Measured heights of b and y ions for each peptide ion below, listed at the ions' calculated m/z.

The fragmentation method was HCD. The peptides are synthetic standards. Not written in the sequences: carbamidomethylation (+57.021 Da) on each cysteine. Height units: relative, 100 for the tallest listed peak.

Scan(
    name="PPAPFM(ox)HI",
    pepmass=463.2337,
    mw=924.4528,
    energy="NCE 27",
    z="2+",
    x=np.array([132.10, 195.11, 266.15, 269.16, 330.66, 363.20, 366.18, 397.69, 414.71, 416.20, 510.27, 563.26, 657.31, 660.32, 731.35, 794.37, 828.41]),
    rel_int=np.array([10, 14, 21, 34, 30, 1, 13, 54, 100, 8, 11, 5, 46, 91, 33, 28, 72]),
    ann=["y1", "b2", "b3", "y2", "y5++", "b4", "y6++", "b7++", "y7++", "y3", "b5", "y4", "b6", "y5", "y6", "b7", "y7"]
)

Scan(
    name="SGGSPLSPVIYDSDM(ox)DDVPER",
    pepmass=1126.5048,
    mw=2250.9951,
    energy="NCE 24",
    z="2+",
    x=np.array([145.06, 175.12, 202.08, 289.11, 304.16, 386.17, 401.21, 499.25, 500.28, 586.28, 615.31, 683.34, 730.34, 782.40, 833.87, 877.37, 877.38, 895.49, 982.45, 992.40, 1025.97, 1054.48, 1058.55, 1079.43, 1082.99, 1173.58, 1194.46, 1260.61, 1357.52, 1375.64, 1470.61, 1522.67, 1569.67, 1637.70, 1666.73, 1752.73, 1753.76, 1851.80, 1866.84, 1963.90]),
    rel_int=np.array([1, 8, 1, 9, 1, 7, 100, 36, 23, 77, 9, 2, 4, 28, 13, 21, 21, 41, 88, 5, 9, 3, 14, 21, 1, 7, 28, 2, 65, 2, 29, 1, 4, 2, 89, 3, 31, 11, 2, 3]),
    ann=["b2", "y1", "b3", "b4", "y2", "b5", "y3", "b6", "y4", "b7", "y5", "b8", "y6", "b9", "y14++", "y7", "y15++", "b10", "y17++", "y8", "y18++", "y19++", "b11", "y9", "y20++", "b12", "y10", "b13", "y11", "b14", "y12", "b15", "y13", "b16", "y14", "b17", "y15", "b18", "y16", "y17"]
)

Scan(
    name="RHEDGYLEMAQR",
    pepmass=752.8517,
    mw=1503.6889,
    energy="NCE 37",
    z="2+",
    x=np.array([175.12, 423.21, 505.26, 538.24, 758.32, 871.41, 967.47, 1000.45, 1082.49, 1202.53, 1211.54, 1348.59]),
    rel_int=np.array([88, 15, 42, 94, 20, 23, 100, 60, 42, 14, 41, 31]),
    ann=["y1", "b3", "y4", "b4", "b6", "b7", "y8", "b8", "y9", "b10", "y10", "y11"]
)

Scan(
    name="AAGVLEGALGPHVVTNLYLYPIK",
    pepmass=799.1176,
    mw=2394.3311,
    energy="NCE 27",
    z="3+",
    x=np.array([143.08, 147.11, 200.10, 260.20, 299.17, 357.25, 412.26, 520.31, 541.30, 586.82, 598.32, 633.40, 669.36, 730.42, 778.95, 782.44, 796.46, 800.45, 807.46, 839.46, 864.00, 881.98, 899.52, 909.54, 928.03, 992.55, 1023.59, 1049.09, 1098.62, 1124.64, 1127.14, 1162.65, 1223.70, 1322.77, 1459.83, 1556.88, 1613.91]),
    rel_int=np.array([16, 3, 30, 1, 32, 26, 8, 8, 5, 1, 1, 3, 2, 3, 5, 2, 3, 1, 13, 1, 9, 1, 6, 1, 48, 53, 2, 100, 5, 4, 26, 1, 6, 2, 1, 2, 1]),
    ann=["b2", "y1", "b3", "y2", "b4", "y3", "b5", "y4", "b6", "b13++", "b7", "y5", "b8", "y12++", "y13++", "b9", "y6", "b17++", "y14++", "b10", "y15++", "b18++", "y16++", "y7", "y17++", "y18++", "y8", "y19++", "y20++", "y9", "y21++", "y22++", "y10", "y11", "y12", "y13", "y14"]
)

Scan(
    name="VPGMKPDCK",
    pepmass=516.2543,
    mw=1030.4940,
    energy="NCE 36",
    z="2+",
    x=np.array([147.11, 197.13, 254.15, 307.14, 324.16, 418.19, 422.17, 466.72, 513.29, 519.22, 647.32, 725.37, 778.36, 835.38, 932.43]),
    rel_int=np.array([17, 8, 5, 73, 2, 10, 4, 100, 3, 85, 18, 5, 11, 48, 17]),
    ann=["y1", "b2", "b3", "y2", "y5++", "y7++", "y3", "y8++", "b5", "y4", "y5", "b7", "y6", "y7", "y8"]
)